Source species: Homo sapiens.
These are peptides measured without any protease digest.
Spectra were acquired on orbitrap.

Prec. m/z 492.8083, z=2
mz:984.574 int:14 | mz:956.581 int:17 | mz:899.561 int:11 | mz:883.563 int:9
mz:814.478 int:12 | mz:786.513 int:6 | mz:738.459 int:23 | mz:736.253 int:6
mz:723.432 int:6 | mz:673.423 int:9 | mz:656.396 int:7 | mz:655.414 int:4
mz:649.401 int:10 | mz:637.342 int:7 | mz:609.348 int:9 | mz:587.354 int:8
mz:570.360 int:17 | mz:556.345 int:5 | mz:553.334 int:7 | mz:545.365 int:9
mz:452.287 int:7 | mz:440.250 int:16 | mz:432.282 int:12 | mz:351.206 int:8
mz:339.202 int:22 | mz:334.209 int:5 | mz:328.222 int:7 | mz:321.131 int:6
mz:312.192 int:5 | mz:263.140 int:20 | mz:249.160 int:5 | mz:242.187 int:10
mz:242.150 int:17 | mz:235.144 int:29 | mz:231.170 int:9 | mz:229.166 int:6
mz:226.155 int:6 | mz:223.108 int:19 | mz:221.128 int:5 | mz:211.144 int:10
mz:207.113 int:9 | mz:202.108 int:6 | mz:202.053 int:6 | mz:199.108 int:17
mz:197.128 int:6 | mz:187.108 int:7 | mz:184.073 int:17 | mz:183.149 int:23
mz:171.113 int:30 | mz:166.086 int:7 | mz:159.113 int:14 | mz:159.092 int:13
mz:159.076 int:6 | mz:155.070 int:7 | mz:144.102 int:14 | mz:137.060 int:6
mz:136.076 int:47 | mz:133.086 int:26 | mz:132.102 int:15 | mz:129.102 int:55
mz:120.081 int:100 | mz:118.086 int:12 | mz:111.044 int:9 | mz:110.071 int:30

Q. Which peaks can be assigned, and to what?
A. 118.086 y1, 171.113 a2, 199.108 b2, 312.192 b3, 432.282 y4, 440.250 b4, 545.365 y5, 553.334 b5, 655.414 y6-H2O, 656.396 y6-NH3, 673.423 y6, 786.513 y7, 883.563 y8

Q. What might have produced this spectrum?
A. TPLQIKSVV (0.99)

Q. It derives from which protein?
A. Transcription elongation factor SPT5 (SUPT5H, O00267), residues 208 to 216.

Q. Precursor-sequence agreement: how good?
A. The calculated m/z equals 492.8080; accordingly, the error equals +0.5 ppm.